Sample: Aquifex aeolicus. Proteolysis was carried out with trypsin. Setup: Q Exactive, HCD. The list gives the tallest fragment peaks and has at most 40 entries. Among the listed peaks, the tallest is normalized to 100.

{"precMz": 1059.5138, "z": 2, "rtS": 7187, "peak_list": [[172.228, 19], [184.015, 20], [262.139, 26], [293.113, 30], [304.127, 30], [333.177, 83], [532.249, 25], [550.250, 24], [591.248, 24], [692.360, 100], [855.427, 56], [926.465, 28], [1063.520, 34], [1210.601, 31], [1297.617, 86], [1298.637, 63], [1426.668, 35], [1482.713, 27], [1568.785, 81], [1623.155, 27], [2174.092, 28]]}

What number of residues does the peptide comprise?
Residues: 19.

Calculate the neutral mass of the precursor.
M = (m/z − 1.00728) × 2 = 2117.013 Da.

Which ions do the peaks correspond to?
262.139 [y2]; 333.177 [y3]; 692.360 [y6]; 855.427 [y7]; 926.465 [y8]; 1063.520 [y9]; 1210.601 [y10]; 1297.617 [y11]; 1568.785 [y14]; 550.250 [b5]; 1426.668 [b13]; 304.127 [b3-18]; 532.249 [b5-18]; 293.113 [internal-YE]

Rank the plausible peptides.
GTYEVSAISFHAYPYVADK
Match probability: 99%

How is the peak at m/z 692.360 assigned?
Peak m/z 692.360 -> y6: the last 6 residues (PYVADK), charge 1+.

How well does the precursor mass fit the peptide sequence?
Calc. m/z 1059.5126, error +1.2 ppm.